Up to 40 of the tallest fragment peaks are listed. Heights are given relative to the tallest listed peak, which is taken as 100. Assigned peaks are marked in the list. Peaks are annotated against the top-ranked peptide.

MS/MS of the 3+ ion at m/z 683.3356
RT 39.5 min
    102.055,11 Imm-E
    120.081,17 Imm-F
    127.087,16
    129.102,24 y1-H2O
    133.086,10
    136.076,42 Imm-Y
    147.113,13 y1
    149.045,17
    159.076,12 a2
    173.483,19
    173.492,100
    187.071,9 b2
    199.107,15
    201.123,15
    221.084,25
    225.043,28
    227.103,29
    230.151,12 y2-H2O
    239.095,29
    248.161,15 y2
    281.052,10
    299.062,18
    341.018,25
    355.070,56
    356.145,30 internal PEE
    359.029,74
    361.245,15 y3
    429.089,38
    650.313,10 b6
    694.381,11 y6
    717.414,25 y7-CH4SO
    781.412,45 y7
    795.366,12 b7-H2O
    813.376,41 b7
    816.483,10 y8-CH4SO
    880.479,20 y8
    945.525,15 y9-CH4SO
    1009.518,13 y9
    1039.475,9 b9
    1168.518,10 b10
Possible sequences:
* GETKSFYPEEVSSM[+15.9949]VLTK | 0.99
Modifications: oxidation on M14; Theoretical neutral mass: 2046.9820 Da; Explained intensity: 45%; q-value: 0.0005; Protein match: Heat shock cognate 71 kDa protein (HSPA8, P11142); Residues whose order the peaks leave open: G1-E2, T3-F6, P8-E9, S13-V15

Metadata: Origin (species): Homo sapiens. Sample conditions: strain: SH-SY5Y; material: conditioned culture medium (secretome); genotype: wild type; medium: serum-free RPMI. Enzymatic digestion was performed using trypsin. Run on Orbitrap Fusion, fragmented with HCD.